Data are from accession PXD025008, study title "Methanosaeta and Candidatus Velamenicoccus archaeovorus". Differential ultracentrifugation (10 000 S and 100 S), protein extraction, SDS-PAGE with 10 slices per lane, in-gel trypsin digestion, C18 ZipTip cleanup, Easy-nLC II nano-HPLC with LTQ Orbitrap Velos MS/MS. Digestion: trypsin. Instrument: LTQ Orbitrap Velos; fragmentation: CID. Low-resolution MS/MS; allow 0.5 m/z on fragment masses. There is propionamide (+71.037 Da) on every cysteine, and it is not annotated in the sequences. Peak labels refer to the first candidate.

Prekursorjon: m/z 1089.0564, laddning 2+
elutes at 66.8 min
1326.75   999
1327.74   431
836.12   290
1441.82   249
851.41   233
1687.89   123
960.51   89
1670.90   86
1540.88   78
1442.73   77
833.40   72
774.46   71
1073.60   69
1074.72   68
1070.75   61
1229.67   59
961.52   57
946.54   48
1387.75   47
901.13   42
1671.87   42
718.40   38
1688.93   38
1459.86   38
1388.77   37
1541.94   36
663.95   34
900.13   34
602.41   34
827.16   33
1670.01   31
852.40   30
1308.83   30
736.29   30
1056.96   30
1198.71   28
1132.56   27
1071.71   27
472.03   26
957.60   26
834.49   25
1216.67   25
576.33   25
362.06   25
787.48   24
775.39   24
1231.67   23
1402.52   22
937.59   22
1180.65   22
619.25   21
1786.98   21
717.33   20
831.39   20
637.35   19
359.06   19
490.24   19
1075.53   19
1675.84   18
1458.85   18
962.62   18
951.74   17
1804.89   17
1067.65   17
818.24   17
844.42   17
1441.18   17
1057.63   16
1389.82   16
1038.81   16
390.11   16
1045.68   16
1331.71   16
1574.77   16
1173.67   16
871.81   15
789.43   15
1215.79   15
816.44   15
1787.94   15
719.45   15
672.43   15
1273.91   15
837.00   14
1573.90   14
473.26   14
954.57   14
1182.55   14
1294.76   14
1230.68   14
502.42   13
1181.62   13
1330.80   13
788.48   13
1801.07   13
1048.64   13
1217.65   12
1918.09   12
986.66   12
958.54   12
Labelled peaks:
946.54  y8
1229.67  y11
1326.75  y12
663.95  y12(2+)
1441.82  y13
1540.88  y14
1687.89  y15
901.13  y16(2+)
736.29  b6
851.41  b7
1231.67  b11
1675.84  b15
1804.89  b16
1308.83  y12-H2O
1670.01  y15-H2O
1670.90  y15-NH3
619.25  b5-H2O
718.40  b6-H2O
833.40  b7-H2O
1786.98  b16-H2O
852.40  b7 M+1
1230.68  y11 M+1
1327.74  y12 M+1
1442.73  y13 M+1
1541.94  y14 M+1
1671.87  y15-NH3 M+1
1688.93  y15 M+1
1787.94  b16-H2O M+1
Top hit: FQTIM[Oxidation]VDPPSVDETVEILK
Conf.: 99%
Modified residues: oxidation on M5; Theoretical neutral mass: 2176.0973 Da; Precursor error: +0.4 ppm; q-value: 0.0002; Precursor neutral mass: 2176.098 Da